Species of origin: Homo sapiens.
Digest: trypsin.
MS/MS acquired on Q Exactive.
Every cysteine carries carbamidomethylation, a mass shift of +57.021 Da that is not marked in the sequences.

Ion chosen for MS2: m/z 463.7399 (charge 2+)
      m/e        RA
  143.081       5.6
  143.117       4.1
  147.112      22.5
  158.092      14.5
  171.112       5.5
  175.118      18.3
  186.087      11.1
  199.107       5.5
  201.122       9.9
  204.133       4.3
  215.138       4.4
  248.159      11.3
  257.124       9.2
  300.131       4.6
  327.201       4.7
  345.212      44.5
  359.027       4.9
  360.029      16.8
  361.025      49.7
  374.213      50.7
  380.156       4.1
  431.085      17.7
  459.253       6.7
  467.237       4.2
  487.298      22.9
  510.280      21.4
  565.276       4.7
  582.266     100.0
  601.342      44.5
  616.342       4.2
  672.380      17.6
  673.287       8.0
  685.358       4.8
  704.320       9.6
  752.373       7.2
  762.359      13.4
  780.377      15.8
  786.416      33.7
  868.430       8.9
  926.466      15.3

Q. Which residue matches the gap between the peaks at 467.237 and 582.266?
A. Spacing 115.029 -> aspartate (D), residue mass 115.027.

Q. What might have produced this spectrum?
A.
* FYRDPTK [98%]

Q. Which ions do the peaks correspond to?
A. 147.11 is y1; 248.16 is y2; 327.20 is y3-H2O; 345.21 is y3; 467.24 is b3; 582.27 is b4; 616.34 is y5; 762.36 is b6-H2O; 926.47 is parent

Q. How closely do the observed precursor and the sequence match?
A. Theoretical m/z = 463.7402, thus error = -0.6 ppm.

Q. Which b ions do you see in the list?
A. b3 and b4.

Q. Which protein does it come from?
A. Laminin subunit beta-2 (LAMB2, P55268), residues 393 to 399.

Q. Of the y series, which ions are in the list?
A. y1, y2, y3 and y5.